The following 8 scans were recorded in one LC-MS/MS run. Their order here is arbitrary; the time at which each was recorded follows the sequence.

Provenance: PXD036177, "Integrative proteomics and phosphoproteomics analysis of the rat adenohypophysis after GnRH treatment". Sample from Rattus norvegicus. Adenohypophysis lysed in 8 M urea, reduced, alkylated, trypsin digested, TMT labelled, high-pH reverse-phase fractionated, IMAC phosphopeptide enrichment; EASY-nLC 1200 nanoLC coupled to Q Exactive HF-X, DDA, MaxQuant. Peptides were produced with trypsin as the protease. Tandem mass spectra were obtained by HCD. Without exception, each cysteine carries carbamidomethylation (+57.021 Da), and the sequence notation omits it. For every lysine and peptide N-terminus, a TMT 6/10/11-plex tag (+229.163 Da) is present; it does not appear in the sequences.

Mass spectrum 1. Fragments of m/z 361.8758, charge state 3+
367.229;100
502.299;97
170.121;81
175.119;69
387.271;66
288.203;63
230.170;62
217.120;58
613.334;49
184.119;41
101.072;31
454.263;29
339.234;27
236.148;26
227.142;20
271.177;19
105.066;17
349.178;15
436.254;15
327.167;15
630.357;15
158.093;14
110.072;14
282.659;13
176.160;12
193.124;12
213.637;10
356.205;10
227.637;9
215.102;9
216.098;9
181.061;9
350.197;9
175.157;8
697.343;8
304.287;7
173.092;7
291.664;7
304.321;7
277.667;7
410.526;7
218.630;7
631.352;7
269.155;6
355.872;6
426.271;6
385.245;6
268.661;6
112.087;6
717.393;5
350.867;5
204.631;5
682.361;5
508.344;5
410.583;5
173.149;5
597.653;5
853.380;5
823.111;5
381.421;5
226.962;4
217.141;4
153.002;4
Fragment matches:
y1 +R 175.12
y2 +L 288.20
y3 +V 387.27
y4 +D 502.30
y5 +Q 630.36
y6 +S 717.39
b1 +H 367.23
b1^2 184.12
b2 +S 454.26
b2^2 227.64
b3^2 +Q 291.66
b4 +D 697.34
b4^2 349.18
y1-NH3 158.09
y2-NH3 271.18
y5-NH3 613.33
y6-H2O^2 350.20
b2-H2O 436.25
b2-H2O^2 218.63
b3-H2O^2 282.66
a1 339.23
a2 426.27
p-H2O^3 355.87
DV internal 215.10
SQ internal 216.10
imm Q 101.07
imm H 110.07
imm R-NH3 112.09
intact tag 230.17
Ranking:
- HSQDVLR (99%)
RT: 10.2 min

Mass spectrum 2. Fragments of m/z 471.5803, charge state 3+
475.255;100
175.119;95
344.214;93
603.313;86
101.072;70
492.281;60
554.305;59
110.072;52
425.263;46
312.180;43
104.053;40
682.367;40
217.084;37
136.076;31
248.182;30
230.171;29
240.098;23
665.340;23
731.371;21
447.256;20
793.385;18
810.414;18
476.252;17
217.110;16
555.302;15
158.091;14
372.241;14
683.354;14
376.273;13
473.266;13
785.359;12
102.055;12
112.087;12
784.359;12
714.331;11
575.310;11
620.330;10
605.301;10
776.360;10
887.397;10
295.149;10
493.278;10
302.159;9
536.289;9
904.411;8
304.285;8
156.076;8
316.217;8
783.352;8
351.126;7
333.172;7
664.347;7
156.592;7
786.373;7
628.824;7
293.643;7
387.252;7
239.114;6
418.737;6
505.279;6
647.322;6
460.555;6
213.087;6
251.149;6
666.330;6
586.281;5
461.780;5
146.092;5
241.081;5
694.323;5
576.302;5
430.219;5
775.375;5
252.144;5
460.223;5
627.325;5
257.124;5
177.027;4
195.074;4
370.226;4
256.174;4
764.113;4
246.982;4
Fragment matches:
y1 +R 175.12
y2 +H 312.18
y2^2 156.59
y3 +L 425.26
y4 +E 554.31
y5 +Q 682.37
b1 +N 344.21
b2 +M 475.26
b3 +Q 603.31
b4 +Q 731.37
y1-NH3 158.09
y2-NH3 295.15
y5-H2O 664.35
y5-NH3 665.34
y5-NH3^2 333.17
b3-NH3 586.28
a1 316.22
a2 447.26
LH internal 251.15
QQ internal 257.12
imm Q 101.07
imm E 102.06
imm M 104.05
imm H 110.07
imm R-NH3 112.09
intact tag 230.17
Ranking:
- NMQQQELHR (99%)
RT: 11.7 min

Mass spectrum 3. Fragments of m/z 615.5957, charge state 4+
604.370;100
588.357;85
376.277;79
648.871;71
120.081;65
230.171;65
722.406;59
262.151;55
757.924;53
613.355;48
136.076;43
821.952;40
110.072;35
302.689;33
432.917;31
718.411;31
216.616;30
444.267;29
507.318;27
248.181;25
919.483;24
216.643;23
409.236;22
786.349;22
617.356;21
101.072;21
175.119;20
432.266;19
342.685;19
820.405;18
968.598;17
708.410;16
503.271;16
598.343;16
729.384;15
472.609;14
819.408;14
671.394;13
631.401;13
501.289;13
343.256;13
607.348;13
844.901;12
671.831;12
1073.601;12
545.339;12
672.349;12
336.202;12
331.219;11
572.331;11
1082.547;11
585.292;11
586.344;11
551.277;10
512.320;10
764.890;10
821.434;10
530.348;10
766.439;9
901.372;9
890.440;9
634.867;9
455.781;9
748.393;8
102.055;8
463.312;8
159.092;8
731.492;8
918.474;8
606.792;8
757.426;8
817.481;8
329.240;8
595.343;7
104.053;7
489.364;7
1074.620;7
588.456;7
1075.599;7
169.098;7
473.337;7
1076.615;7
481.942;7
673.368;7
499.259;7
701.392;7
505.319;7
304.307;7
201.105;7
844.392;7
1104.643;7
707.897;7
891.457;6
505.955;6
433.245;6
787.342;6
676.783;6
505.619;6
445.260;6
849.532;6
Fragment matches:
y1 +K 376.28
y2 +M 507.32
y3 +P 604.37
y3^2 302.69
y4 +N 718.41
y5 +V 817.48
b4^2 455.78
b5^2 +L 512.32
b7^2 +SD 613.36
b8^2 +A 648.87
b8^3 432.92
b9^2 +F 722.41
b9^3 481.94
b10^2 +A 757.92
b10^3 505.62
b11^2 +Q 821.95
y4-NH3 701.39
imm Q 101.07
imm E 102.06
imm M 104.05
imm H 110.07
imm F 120.08
intact tag 230.17
b10^3 isotope 505.96
Ranking:
- KGEHLSDAFAQVNPMK (90%)
RT: 37.2 min

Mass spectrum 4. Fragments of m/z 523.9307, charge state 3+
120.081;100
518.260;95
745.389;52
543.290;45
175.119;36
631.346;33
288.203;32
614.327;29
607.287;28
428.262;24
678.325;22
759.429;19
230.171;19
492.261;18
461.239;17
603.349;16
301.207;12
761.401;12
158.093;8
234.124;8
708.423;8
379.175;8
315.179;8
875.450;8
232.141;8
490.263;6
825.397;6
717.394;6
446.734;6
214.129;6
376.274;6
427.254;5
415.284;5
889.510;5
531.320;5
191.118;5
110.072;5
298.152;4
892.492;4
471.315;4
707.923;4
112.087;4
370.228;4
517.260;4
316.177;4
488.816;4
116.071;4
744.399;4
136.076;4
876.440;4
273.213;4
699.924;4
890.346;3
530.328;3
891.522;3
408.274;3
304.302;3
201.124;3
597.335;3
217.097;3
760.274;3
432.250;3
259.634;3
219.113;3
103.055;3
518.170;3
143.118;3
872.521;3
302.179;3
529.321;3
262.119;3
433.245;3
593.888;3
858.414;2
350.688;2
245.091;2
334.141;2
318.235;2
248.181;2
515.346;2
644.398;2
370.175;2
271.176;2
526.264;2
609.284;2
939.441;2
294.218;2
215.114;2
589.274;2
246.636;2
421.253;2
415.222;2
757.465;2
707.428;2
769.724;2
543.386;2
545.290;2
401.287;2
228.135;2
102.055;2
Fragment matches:
y1 +R 175.12
y2 +G 232.14
y3 +M[Oxidation] 379.18
y4 +L 492.26
y4^2 246.64
y5 +D 607.29
y6 +A 678.33
y7 +F 825.40
y8 +N 939.44
b1 +A 301.21
b2 +C 461.24
b3 +G 518.26
b4 +L 631.35
b5 +N 745.39
y1-NH3 158.09
y2-H2O 214.13
y2-NH3 215.11
y3-CH4SO 315.18
y4-CH4SO 428.26
y5-CH4SO 543.29
y5-H2O 589.27
y6-CH4SO 614.33
y7-CH4SO 761.40
a1 273.21
a2 433.25
a3 490.26
a4 603.35
a5 717.39
FA-CO internal 191.12
FA internal 219.11
LN internal 228.14
NF-CO internal 234.12
NF internal 262.12
FAD internal 334.14
imm R-NH3 112.09
imm F 120.08
intact tag 230.17
Ranking:
- ACGLNFADLM[Oxidation]GR (99%)
RT: 41.4 min

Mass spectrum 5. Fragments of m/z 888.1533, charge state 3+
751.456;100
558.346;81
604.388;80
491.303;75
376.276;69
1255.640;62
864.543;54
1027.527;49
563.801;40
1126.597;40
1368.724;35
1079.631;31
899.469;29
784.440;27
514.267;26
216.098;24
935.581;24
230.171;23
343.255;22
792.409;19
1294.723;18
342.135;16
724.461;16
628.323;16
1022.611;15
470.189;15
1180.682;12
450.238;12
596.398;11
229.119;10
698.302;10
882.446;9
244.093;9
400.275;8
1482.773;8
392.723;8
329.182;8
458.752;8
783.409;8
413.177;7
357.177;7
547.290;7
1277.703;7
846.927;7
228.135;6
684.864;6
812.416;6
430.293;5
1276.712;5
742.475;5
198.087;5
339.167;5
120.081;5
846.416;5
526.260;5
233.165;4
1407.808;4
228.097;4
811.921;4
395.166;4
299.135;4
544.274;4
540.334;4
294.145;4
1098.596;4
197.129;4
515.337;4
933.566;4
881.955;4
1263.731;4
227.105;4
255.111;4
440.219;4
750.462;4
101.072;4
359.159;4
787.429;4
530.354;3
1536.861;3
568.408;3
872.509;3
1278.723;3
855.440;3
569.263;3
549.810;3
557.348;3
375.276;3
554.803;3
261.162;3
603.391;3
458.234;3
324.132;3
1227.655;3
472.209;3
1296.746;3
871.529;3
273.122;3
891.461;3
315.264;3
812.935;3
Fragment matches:
y1 +K 376.28
y2 +D 491.30
y3 +I 604.39
y4 +F 751.46
y5 +L 864.54
y6 +A 935.58
y7 +S 1022.61
y8 +G 1079.63
y9 +T 1180.68
y10 +N 1294.72
y11 +I 1407.81
y12 +E 1536.86
b1 +L 343.26
b3 +SQ 558.35
b5 +PE 784.44
b6 +D 899.47
b7 +Q 1027.53
b8 +V 1126.60
b9 +E 1255.64
b10 +I 1368.72
b11 +N 1482.77
y10-H2O 1276.71
y10-NH3 1277.70
b3-H2O 540.33
b6-NH3 882.45
a1 315.26
a3 530.35
a8 1098.60
SQ-H2O internal 198.09
SQ internal 216.10
PE internal 227.11
QV internal 228.14
VE internal 229.12
LF-CO internal 233.17
DQ internal 244.09
NTG-H2O internal 255.11
LF internal 261.16
NTG internal 273.12
INT internal 329.18
QVE-H2O internal 339.17
QVE internal 357.18
QPED internal 470.19
PEDQVE internal 698.30
imm Q 101.07
imm F 120.08
intact tag 230.17
Ranking:
- LSQPEDQVEINTGSALFIDK (99%)
RT: 48.1 min

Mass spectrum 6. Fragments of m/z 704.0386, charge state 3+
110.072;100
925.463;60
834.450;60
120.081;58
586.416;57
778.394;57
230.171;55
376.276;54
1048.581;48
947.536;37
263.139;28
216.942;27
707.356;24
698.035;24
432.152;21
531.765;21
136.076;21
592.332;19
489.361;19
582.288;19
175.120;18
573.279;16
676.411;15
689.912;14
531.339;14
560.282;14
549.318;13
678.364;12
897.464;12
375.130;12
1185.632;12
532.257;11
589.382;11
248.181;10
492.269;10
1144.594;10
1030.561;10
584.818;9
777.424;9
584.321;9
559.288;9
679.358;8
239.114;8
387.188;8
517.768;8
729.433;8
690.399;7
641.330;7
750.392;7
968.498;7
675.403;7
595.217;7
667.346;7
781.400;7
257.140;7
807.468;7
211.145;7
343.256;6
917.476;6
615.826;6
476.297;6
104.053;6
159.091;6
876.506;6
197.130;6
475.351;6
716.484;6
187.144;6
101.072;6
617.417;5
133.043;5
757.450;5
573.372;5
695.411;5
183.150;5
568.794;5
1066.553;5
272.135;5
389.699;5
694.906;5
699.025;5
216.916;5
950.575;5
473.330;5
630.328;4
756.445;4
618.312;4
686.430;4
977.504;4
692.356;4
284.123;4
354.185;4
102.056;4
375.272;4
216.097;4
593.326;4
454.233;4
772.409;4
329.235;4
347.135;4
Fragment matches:
y1 +R 175.12
y4 +FLN 549.32
y5 +E 678.36
y6 +V 777.42
y7 +G 834.45
y8 +I 947.54
y9 +T 1048.58
y10 +H 1185.63
y10^2 593.33
b2 +FD 492.27
b4 +SQ 707.36
b5 +A 778.39
b6 +F 925.46
b7^2 +H 531.77
b8^2 +T 582.29
b10^2 +IG 667.35
b12^2 +VE 781.40
b15^2 +FLN 968.50
y2-NH3 272.14
y9-H2O 1030.56
y10-H2O^2 584.32
y10-NH3^2 584.82
b8-H2O^2 573.28
b9-NH3^2 630.33
p-H2O^3 698.04
SQ internal 216.10
HT internal 239.11
imm Q 101.07
imm E 102.06
imm H 110.07
imm F 120.08
intact tag 230.17
Ranking:
- FDSQAFHTIGVEFLNR (99%)
RT: 48.2 min

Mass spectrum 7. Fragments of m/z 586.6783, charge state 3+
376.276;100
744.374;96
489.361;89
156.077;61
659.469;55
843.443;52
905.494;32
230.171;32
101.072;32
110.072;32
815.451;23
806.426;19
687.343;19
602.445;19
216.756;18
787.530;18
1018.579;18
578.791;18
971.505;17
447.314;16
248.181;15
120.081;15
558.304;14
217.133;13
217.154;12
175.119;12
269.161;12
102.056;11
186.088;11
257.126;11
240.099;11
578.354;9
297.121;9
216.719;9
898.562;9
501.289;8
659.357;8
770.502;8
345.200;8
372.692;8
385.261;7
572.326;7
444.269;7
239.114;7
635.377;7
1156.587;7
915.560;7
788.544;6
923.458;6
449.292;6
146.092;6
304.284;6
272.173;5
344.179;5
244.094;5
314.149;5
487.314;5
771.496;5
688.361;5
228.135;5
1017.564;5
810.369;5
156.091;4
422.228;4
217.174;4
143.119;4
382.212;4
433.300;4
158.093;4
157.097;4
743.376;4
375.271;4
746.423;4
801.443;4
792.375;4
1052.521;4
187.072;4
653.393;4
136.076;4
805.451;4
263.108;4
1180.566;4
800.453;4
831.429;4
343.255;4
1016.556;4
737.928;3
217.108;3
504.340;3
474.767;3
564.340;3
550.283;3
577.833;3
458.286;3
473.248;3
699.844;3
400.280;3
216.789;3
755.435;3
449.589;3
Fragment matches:
y1 +K 376.28
y2 +L 489.36
y3 +L 602.45
y4 +G 659.47
y5 +Q 787.53
b1 +D 345.20
b2 +V 444.27
b3 +G 501.29
b4 +G 558.30
b5 +E 687.34
b6 +G 744.37
b7 +V 843.44
b8 +Q 971.51
b10 +QG 1156.59
y5-NH3 770.50
y6-NH3 898.56
a5 659.36
a7 815.45
VG internal 157.10
QG-CO internal 158.09
QG internal 186.09
GE internal 187.07
VQ internal 228.14
GGE internal 244.09
QQ internal 257.13
QQG internal 314.15
imm Q 101.07
imm E 102.06
intact tag 230.17
Ranking:
- DVGGEGVQQGLLK (99%)
RT: 37.0 min

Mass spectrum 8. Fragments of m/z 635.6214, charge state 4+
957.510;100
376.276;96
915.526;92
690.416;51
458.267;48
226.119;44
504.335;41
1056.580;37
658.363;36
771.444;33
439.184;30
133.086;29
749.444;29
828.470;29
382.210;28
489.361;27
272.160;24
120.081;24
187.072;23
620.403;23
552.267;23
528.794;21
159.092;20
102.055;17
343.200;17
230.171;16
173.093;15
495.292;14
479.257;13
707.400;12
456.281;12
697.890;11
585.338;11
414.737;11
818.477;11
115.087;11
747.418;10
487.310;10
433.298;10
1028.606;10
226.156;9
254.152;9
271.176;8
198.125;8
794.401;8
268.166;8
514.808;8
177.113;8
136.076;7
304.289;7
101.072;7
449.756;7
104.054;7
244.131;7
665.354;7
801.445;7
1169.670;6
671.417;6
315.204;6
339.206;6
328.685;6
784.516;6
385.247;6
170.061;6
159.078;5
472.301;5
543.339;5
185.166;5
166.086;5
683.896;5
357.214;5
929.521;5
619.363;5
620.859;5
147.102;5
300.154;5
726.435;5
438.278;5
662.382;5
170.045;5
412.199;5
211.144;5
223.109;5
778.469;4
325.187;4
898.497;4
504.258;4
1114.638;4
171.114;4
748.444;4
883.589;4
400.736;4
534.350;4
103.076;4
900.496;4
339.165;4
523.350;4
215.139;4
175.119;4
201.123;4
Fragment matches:
y1 +K 376.28
y2 +Q 504.34
y3 +W 690.42
y4 +Q 818.48
y5 +P 915.53
y5^2 458.27
y6 +I 1028.61
y6^2 514.81
b2 +EI 472.30
b3 +A 543.34
b4 +D 658.36
b5 +L 771.44
b6 +G 828.47
b7 +E 957.51
b8 +V 1056.58
b9 +L 1169.67
y2-NH3 487.31
y4-NH3 801.45
y5-NH3 898.50
y5-NH3^2 449.76
a7 929.52
AD-CO internal 159.08
LG internal 171.11
AT internal 173.09
AD internal 187.07
PQ-CO internal 198.13
IP internal 211.14
PQ internal 226.12
ATA internal 244.13
TAV-H2O internal 254.15
TAV internal 272.16
IAD internal 300.15
IPQ internal 339.21
ATAV internal 343.20
LATA internal 357.21
VLAT internal 385.25
PQW internal 412.20
imm Q 101.07
imm E 102.06
imm W 159.09
intact tag 230.17
Ranking:
- EIADLGEVLATAVIPQWQK (99%)
RT: 56.8 min